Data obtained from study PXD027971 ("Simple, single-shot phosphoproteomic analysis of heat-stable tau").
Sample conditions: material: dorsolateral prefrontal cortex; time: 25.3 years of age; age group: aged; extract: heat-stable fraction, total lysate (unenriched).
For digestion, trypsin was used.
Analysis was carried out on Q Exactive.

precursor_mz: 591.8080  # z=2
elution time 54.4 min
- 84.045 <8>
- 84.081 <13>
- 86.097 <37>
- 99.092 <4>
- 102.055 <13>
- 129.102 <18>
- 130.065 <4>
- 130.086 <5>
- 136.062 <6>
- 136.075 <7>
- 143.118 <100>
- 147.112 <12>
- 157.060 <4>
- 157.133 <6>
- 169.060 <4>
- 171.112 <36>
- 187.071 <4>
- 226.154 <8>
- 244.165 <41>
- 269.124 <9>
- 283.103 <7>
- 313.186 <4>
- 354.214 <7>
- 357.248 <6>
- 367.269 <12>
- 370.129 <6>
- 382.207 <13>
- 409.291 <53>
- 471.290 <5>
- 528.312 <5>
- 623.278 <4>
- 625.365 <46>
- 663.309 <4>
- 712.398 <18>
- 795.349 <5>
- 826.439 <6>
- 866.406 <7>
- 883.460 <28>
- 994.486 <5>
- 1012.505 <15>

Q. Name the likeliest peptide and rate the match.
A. GIEGNSPGNLPK (confidence 99%)

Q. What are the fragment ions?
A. E-H2O immonium 84.045, K-NH3 immonium 84.081, L/I immonium 86.097, E immonium 102.055, y1-H2O 129.102, y1-NH3 130.086, a2 143.118, y1 147.112, EG-H2O internal 169.060, b2 171.112, EG internal 187.071, y2-H2O 226.154, y2 244.165, PGN internal 269.124, y6^2 313.186, y3 357.248, PGNL internal 382.207, y4 471.290, y5 528.312, y6 625.365, y7 712.398, y8 826.439, y9 883.460, y10-H2O 994.486, y10 1012.505

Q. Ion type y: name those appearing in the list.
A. y1, y2, y3, y4, y5, y6, y7, y8, y9 and y10.